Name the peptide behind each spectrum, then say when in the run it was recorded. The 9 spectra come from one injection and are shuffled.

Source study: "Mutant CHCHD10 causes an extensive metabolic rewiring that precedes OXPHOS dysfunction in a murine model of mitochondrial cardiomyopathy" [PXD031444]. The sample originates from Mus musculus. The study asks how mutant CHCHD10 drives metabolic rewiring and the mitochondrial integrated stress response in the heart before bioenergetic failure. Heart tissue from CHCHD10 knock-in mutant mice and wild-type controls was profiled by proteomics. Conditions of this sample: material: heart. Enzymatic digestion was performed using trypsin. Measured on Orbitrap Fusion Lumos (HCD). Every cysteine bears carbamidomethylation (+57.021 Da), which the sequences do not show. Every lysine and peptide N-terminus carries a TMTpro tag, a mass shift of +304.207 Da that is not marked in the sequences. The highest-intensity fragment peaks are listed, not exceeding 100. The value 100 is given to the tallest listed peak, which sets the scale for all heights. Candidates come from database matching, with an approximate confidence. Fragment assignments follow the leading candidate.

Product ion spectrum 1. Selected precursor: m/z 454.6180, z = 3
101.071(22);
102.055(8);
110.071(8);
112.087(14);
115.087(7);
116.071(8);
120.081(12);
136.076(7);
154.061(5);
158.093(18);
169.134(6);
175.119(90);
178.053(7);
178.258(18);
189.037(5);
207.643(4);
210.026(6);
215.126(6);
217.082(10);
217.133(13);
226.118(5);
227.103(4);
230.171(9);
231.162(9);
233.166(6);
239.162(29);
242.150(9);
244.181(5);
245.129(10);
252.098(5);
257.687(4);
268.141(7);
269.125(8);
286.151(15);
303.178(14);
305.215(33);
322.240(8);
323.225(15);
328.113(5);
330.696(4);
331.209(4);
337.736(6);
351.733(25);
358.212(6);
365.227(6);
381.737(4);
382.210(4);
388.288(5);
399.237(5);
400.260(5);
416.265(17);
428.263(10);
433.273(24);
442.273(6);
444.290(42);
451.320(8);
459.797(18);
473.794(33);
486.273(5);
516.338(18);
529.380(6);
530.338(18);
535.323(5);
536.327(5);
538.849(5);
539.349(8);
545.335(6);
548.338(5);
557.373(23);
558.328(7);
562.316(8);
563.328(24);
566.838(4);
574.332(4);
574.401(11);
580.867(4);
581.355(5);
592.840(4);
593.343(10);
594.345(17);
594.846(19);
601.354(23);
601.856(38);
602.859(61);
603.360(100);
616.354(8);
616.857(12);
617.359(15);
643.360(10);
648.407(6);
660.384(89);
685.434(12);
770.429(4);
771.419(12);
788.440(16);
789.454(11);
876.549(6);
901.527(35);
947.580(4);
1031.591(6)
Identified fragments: 175.119 is y1 | 303.178 is y2 | 416.265 is y3 | 563.328 is y4 | 660.384 is y5 | 330.696 is y5(2+) | 788.440 is y6 | 901.527 is y7 | 231.162 is b1(2+) | 574.401 is b2 | 351.733 is b3(2+) | 400.260 is b4(2+) | 473.794 is b5(2+) | 530.338 is b6(2+) | 158.093 is y1-NH3 | 286.151 is y2-NH3 | 399.237 is y3-NH3 | 643.360 is y5-NH3 | 771.419 is y6-NH3 | 557.373 is b2-NH3 | 685.434 is b3-NH3 | 358.212 is internal PFL | 486.273 is internal LQPF | 101.071 is Q immonium | 112.087 is R-NH3 immonium | 120.081 is F immonium | 305.215 is whole tag
Best hit: RLQPFLQR
ID confidence: secure
Alternative assignments: none
tR = 40.7 min

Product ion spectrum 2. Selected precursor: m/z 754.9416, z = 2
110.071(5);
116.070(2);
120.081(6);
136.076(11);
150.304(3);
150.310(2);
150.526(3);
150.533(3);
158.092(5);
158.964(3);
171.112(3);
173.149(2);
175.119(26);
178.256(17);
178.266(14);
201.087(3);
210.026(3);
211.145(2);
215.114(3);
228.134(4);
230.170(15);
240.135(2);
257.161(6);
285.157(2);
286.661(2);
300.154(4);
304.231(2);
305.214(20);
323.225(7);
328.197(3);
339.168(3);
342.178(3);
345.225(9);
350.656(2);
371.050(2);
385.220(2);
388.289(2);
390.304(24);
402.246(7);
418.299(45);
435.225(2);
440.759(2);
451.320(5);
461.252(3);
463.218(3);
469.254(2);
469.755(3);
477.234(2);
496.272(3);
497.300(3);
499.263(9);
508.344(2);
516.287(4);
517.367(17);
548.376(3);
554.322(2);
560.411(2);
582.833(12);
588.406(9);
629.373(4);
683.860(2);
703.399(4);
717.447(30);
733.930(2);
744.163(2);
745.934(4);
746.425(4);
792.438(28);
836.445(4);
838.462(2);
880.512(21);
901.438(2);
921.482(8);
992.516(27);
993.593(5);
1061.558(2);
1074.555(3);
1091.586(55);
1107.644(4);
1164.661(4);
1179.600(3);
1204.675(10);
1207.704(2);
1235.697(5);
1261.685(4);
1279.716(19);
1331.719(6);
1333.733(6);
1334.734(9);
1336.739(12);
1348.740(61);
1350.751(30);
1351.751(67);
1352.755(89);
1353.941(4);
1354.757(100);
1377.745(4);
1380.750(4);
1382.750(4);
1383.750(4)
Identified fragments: 175.119 is y1 | 345.225 is y3 | 402.246 is y4 | 516.287 is y5 | 629.373 is y6 | 792.438 is y7 | 921.482 is y8 | 992.516 is y9 | 1091.586 is y10 | 418.299 is b1 | 517.367 is b2 | 588.406 is b3 | 717.447 is b4 | 880.512 is b5 | 993.593 is b6 | 1107.644 is b7 | 1164.661 is b8 | 1235.697 is b9 | 158.092 is y1-NH3 | 257.161 is y2-NH3 | 328.197 is y3-NH3 | 385.220 is y4-NH3 | 499.263 is y5-NH3 | 1074.555 is y10-NH3 | 390.304 is a1 | 560.411 is a3 | 1207.704 is a9 | 745.934 is prec-H2O(2+) | 746.425 is prec-NH3(2+) | 228.134 is internal GAV | 285.157 is internal LNG | 300.154 is internal VAE | 342.178 is internal NGAV | 463.218 is internal VAEY | 477.234 is internal AEYL | 136.076 is Y immonium | 305.214 is whole tag
Best hit: IVAEYLNGAVR
ID confidence: secure
Alternative assignments: none
tR = 73.3 min

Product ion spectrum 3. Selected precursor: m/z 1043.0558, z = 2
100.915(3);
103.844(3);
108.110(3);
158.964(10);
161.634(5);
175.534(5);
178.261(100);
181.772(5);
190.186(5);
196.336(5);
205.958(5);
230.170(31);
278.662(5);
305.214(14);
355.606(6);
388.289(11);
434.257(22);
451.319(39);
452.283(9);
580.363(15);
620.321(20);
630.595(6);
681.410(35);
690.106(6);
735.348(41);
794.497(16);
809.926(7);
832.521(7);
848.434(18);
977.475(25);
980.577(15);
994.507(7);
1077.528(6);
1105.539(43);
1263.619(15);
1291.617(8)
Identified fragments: 451.319 is y1 | 580.363 is y2 | 681.410 is y3 | 794.497 is y4 | 980.577 is y5 | 434.257 is b1 | 620.321 is b3 | 735.348 is b4 | 848.434 is b5 | 977.475 is b6 | 1105.539 is b7 | 1291.617 is b8 | 1263.619 is a8 | 305.214 is whole tag
Best hit: EADDLEQWITEK
ID confidence: secure
Alternative assignments: none
tR = 85.7 min

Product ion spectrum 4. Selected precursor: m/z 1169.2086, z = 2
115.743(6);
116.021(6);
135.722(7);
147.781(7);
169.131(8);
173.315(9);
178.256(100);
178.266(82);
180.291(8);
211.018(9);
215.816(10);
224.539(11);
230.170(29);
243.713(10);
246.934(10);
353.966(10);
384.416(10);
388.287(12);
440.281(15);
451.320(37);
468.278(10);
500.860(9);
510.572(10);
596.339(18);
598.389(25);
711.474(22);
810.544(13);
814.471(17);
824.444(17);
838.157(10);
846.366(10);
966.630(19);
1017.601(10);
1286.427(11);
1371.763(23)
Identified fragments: 451.320 is y1 | 598.389 is y2 | 711.474 is y3 | 810.544 is y4 | 966.630 is y6 | 468.278 is b1 | 596.339 is b2 | 824.444 is b4 | 440.281 is a1
Best hit: YQLDKDGVVLFK
ID confidence: secure
Alternative assignments: none
tR = 75.2 min

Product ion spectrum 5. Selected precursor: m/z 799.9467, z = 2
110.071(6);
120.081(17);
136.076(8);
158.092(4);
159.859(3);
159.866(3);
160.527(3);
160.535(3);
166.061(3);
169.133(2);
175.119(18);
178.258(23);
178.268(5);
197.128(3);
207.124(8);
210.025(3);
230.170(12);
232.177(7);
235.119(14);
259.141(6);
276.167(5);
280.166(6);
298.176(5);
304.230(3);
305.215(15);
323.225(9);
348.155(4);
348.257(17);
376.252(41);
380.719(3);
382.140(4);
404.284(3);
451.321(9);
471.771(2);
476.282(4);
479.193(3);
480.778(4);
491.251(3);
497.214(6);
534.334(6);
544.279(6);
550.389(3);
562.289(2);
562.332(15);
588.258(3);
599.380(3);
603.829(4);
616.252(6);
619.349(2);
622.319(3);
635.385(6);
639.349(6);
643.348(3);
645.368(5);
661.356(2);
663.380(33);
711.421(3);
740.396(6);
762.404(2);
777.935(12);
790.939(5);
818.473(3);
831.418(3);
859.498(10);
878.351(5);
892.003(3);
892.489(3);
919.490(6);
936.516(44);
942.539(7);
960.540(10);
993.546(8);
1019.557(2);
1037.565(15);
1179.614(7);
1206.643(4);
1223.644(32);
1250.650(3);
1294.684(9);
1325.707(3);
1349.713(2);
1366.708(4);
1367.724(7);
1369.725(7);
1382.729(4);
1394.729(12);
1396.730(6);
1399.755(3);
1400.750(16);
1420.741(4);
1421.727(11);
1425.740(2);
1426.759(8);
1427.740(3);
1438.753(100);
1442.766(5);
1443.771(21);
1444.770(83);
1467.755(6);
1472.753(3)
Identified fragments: 175.119 is y1 | 276.167 is y2 | 476.282 is y4 | 639.349 is y5 | 740.396 is y6 | 936.516 is y8 | 1037.565 is y9 | 1223.644 is y10 | 376.252 is b1 | 562.332 is b2 | 663.380 is b3 | 859.498 is b5 | 960.540 is b6 | 158.092 is y1-NH3 | 259.141 is y2-NH3 | 622.319 is y5-NH3 | 919.490 is y8-NH3 | 1019.557 is y9-H2O | 645.368 is b3-H2O | 942.539 is b6-H2O | 1206.643 is b8-H2O | 348.257 is a1 | 534.334 is a2 | 635.385 is a3 | 790.939 is prec-H2O(2+) | 280.166 is internal TPV-H2O | 298.176 is internal TPV | 562.289 is internal PVTYT | 661.356 is internal PVTYTV | 136.076 is Y immonium | 305.215 is whole tag
Best hit: AWTPVTYTVTR
ID confidence: secure
Alternative assignments: none
tR = 59.8 min

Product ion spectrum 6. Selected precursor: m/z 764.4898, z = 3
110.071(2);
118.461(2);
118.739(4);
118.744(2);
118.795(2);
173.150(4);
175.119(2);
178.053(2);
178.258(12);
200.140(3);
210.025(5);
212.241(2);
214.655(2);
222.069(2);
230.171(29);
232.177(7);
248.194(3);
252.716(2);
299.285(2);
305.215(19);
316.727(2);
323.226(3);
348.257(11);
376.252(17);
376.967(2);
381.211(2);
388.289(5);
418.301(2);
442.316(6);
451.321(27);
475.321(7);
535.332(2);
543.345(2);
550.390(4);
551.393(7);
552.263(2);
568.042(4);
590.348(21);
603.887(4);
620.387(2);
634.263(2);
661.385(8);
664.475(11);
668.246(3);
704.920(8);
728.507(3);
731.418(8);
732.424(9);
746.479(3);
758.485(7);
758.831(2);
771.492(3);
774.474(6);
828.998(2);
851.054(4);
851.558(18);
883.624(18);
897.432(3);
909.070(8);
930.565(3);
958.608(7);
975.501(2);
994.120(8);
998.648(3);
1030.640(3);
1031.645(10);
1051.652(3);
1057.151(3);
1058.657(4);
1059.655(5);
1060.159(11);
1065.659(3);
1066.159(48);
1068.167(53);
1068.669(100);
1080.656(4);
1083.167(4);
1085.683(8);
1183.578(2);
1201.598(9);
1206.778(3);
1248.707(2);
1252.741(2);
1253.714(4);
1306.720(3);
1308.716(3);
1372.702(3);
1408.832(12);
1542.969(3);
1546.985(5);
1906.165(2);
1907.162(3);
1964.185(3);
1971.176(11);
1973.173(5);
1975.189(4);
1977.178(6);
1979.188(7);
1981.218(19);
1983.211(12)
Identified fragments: 451.321 is y1 | 883.624 is y2 | 442.316 is y2(2+) | 998.648 is y3 | 1085.683 is y4 | 543.345 is y4(2+) | 851.558 is y7(2+) | 568.042 is y7(3+) | 909.070 is y8(2+) | 958.608 is y9(2+) | 376.252 is b1 | 475.321 is b2 | 590.348 is b3 | 661.385 is b4 | 774.474 is b5 | 1206.778 is b6 | 603.887 is b6(2+) | 1408.832 is b8 | 704.920 is b8(2+) | 348.257 is a1 | 746.479 is a5 | 758.485 is prec-H2O(3+) | 305.215 is whole tag
Best hit: AVDALKSDKK
ID confidence: secure
Alternative assignments: none
tR = 42.4 min

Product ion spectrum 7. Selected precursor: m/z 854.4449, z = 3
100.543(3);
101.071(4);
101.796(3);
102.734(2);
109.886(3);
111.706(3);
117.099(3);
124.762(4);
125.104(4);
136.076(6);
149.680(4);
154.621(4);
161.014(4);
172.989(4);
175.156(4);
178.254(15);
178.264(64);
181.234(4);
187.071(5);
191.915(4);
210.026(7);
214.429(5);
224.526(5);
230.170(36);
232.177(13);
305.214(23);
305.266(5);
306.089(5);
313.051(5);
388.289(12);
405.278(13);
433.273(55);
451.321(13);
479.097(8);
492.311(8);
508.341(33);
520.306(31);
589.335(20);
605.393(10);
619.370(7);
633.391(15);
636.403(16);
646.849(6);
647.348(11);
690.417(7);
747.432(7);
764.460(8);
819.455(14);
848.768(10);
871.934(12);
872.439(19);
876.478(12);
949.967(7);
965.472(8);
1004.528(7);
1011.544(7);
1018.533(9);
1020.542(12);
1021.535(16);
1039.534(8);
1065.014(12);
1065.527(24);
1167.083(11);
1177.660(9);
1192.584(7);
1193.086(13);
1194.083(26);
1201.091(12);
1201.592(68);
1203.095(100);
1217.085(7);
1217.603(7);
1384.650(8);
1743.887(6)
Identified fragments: 451.321 is y1 | 508.341 is y2 | 636.403 is y3 | 764.460 is y4 | 1177.660 is y7 | 589.335 is y7(2+) | 646.849 is y8(2+) | 871.934 is y12(2+) | 433.273 is b1 | 520.306 is b2 | 633.391 is b3 | 690.417 is b4 | 819.455 is b5 | 876.478 is b6 | 1039.534 is b7 | 1384.650 is b10 | 619.370 is y3-NH3 | 747.432 is y4-NH3 | 1004.528 is y6-NH3 | 1021.535 is b7-H2O | 405.278 is a1 | 492.311 is a2 | 605.393 is a3 | 1011.544 is a7 | 848.768 is prec-NH3(3+) | 101.071 is Q immonium | 136.076 is Y immonium | 305.214 is whole tag | 872.439 is y12(2+) iso1
Best hit: QSLGEGYTEDREQQQGK
ID confidence: secure
Alternative assignments: none
tR = 26.2 min

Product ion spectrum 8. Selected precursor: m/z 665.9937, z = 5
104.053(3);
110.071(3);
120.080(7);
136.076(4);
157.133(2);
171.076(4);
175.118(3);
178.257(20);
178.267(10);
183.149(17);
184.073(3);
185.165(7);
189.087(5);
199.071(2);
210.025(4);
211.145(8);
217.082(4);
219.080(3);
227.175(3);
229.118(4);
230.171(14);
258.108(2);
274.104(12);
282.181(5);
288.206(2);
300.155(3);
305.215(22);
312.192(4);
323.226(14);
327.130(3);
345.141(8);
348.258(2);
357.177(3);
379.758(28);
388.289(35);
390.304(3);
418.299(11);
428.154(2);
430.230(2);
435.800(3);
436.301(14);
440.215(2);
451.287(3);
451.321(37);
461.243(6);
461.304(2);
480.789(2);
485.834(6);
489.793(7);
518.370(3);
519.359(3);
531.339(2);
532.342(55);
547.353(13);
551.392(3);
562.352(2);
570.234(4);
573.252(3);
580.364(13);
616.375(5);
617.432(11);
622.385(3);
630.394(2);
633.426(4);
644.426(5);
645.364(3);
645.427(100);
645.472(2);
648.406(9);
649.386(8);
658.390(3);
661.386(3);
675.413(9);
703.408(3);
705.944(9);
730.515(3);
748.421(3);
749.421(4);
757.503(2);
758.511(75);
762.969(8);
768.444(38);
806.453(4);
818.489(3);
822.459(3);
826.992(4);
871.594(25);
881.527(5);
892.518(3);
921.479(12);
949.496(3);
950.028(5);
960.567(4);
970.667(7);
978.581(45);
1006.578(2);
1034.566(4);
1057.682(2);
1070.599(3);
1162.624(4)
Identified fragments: 451.321 is y1 | 580.364 is y2 | 768.444 is y4 | 881.527 is y5 | 978.581 is y6 | 489.793 is y6(2+) | 705.944 is y7(2+) | 762.969 is y8(2+) | 826.992 is y9(2+) | 892.518 is y10(2+) | 950.028 is y11(2+) | 1006.578 is y12(2+) | 1070.599 is y14(2+) | 418.299 is b1 | 532.342 is b2 | 645.427 is b3 | 758.511 is b4 | 871.594 is b5 | 970.667 is b6 | 562.352 is y2-H2O | 649.386 is y3-H2O | 960.567 is y6-H2O | 480.789 is y6-H2O(2+) | 818.489 is y9-NH3(2+) | 390.304 is a1 | 617.432 is a3 | 730.515 is a4 | 171.076 is internal TS-H2O | 183.149 is internal PI-CO | 189.087 is internal TS | 199.071 is internal SE-H2O | 211.145 is internal PI | 217.082 is internal SE | 227.175 is internal II | 229.118 is internal ID | 258.108 is internal EGA | 274.104 is internal SEG | 300.155 is internal AID | 312.192 is internal PIT | 345.141 is internal SEGA | 357.177 is internal GAID | 519.359 is internal NK-CO | 547.353 is internal NK | 675.413 is internal QNK | 806.453 is internal MQNK | 104.053 is M immonium | 305.215 is whole tag
Best hit: LNIIIVSEGAIDMQNKPITSEK
ID confidence: secure
Alternative assignments: none
tR = 95.1 min

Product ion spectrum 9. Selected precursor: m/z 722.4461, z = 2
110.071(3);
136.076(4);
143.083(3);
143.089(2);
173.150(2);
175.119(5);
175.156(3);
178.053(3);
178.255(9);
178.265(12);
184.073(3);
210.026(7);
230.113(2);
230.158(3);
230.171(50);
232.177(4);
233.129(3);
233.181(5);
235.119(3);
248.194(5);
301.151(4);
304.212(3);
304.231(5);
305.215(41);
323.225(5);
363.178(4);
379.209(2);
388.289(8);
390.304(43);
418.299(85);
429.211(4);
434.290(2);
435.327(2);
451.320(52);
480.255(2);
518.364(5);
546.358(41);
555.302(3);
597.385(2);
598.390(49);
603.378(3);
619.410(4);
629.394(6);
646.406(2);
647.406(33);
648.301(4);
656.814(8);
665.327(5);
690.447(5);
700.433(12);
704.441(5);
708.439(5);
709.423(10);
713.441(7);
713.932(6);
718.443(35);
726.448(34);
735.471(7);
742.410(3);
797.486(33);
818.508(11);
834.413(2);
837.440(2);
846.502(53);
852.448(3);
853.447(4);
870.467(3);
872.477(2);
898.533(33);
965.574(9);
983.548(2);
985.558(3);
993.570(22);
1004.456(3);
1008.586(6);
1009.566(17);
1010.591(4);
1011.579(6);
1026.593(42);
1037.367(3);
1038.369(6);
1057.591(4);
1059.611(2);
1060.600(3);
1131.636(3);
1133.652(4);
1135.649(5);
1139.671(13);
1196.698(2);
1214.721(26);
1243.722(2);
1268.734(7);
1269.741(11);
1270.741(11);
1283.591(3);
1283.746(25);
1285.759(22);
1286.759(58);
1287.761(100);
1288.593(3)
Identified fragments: 451.320 is y1 | 598.390 is y2 | 726.448 is y3 | 797.486 is y4 | 898.533 is y5 | 1026.593 is y6 | 418.299 is b1 | 546.358 is b2 | 647.406 is b3 | 718.443 is b4 | 846.502 is b5 | 993.570 is b6 | 434.290 is y1-NH3 | 708.439 is y3-H2O | 709.423 is y3-NH3 | 1008.586 is y6-H2O | 1009.566 is y6-NH3 | 629.394 is b3-H2O | 700.433 is b4-H2O | 390.304 is a1 | 518.364 is a2 | 619.410 is a3 | 690.447 is a4 | 818.508 is a5 | 965.574 is a6 | 713.441 is prec-H2O(2+) | 713.932 is prec-NH3(2+) | 230.113 is internal QT | 301.151 is internal QTA | 429.211 is internal QTAQ | 305.215 is whole tag
Best hit: IQTAQFK
ID confidence: secure
Alternative assignments: none
tR = 48.3 min